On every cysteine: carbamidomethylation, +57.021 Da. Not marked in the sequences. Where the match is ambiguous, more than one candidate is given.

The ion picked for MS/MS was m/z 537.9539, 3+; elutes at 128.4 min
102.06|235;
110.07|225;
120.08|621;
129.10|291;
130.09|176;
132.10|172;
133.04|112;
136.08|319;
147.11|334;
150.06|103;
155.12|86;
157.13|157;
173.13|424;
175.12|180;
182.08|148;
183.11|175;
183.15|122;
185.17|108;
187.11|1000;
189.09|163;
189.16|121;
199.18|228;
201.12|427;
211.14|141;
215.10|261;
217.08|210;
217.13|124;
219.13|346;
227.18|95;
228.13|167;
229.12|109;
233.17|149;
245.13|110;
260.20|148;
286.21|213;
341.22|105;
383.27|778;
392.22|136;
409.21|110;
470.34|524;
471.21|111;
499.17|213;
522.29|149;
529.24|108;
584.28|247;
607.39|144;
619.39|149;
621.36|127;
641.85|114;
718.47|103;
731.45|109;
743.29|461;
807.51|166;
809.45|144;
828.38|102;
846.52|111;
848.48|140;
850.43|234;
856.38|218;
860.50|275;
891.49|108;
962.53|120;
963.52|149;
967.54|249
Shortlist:
1) LSESDLCSLHPLLK - very strong, 99%
Monoisotopic mass: 1610.8338 Da
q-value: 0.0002
Source protein: HEAT repeat-containing protein 1 (HEATR1, A0A8V0Y8Z0)
Residues: 704-717
Organism: Gallus gallus
Neutral mass: 1610.840 Da
Termini: one end was not made by the enzyme
Order not fixed by the main ion series: L1-S2, S4-L6, S8-L9, P11-L12
Annotation:
  147.11 y1
  260.20 y2
  470.34 y4
  607.39 y5
  807.51 y7
  967.54 y8
  641.85 y11 2+
  201.12 b2
  129.10 y1-H2O
  130.09 y1-NH3
  183.11 b2-H2O
  173.13 a2
  102.06 E immonium
  110.07 H immonium
  133.04 C(cam) immonium

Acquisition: Recorded for this sample: organism: Gallus gallus; fraction: high-pH fraction 7. Protein cleavage by trypsin. The spectra come from Q Exactive, and fragmentation was by HCD.